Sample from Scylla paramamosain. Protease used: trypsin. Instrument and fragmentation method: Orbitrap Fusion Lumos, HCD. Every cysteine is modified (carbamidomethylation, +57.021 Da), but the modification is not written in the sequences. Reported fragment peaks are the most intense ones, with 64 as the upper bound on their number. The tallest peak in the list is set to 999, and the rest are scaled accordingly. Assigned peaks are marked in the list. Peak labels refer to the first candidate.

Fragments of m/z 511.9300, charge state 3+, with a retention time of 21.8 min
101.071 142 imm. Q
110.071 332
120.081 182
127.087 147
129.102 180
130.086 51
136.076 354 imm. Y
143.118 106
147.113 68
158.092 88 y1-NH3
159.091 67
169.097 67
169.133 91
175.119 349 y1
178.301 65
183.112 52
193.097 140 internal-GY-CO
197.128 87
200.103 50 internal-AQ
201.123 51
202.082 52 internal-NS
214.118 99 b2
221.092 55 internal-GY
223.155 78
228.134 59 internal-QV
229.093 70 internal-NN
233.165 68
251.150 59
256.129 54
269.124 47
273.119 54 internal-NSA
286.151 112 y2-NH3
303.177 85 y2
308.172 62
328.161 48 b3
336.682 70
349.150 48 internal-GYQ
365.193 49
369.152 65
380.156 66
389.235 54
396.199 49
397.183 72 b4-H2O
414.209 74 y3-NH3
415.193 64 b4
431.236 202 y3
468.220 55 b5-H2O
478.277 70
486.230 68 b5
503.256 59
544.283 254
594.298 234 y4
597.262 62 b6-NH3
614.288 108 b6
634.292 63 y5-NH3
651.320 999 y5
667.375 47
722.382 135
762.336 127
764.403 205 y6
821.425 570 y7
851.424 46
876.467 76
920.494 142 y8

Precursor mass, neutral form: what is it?
Applying (m/z − 1.00728) × 3 yields 1532.768 Da.

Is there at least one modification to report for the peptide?
Nope.

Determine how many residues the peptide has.
It contains 14 residues.

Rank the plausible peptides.
#1 VNNSAQVGLGYQQR - 99%

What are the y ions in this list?
y1, y2, y3, y4, y5, y6, y7 and y8.

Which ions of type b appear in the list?
b2, b3, b4, b5 and b6.

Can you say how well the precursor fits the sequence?
Taking 511.9305 as the calculated m/z, the error equals -0.9 ppm.